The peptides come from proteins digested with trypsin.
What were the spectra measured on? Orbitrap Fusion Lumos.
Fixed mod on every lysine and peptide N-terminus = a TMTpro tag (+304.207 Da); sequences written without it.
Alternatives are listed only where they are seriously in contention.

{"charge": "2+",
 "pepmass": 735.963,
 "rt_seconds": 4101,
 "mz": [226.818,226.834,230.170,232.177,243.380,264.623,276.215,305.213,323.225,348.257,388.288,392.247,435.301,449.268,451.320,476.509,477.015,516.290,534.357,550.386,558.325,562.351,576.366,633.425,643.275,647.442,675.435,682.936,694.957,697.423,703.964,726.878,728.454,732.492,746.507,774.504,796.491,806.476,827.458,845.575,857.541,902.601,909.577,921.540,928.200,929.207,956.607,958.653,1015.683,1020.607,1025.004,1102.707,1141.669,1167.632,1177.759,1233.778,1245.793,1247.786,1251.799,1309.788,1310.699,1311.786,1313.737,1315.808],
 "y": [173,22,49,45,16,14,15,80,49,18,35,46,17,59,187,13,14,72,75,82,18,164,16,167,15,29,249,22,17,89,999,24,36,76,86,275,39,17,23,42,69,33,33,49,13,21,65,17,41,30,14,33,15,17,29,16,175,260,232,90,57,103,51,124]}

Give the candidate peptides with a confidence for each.
* SGLLVM[Oxidation]VK [0.99]

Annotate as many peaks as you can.
whole tag at 305.21; b1 at 392.25; b2 at 449.27; y1 at 451.32; a3 at 534.36; y2 at 550.39; b3 at 562.35; y3-CH4SO at 633.43; a4 at 647.44; b4 at 675.44; y3 at 697.42; p-CH4SO²⁺ at 703.96; y4-CH4SO at 732.49; a5 at 746.51; b5 at 774.50; y4 at 796.49; y5-CH4SO at 845.58; b6-CH4SO at 857.54; y5 at 909.58; b6 at 921.54; b7-CH4SO at 956.61; y7-CH4SO at 1015.68; b7 at 1020.61

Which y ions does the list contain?
y1, y2, y3, y4 and y5.

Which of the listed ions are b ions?
b1, b2, b3, b4, b5, b6 and b7.

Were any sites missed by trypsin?
No, none.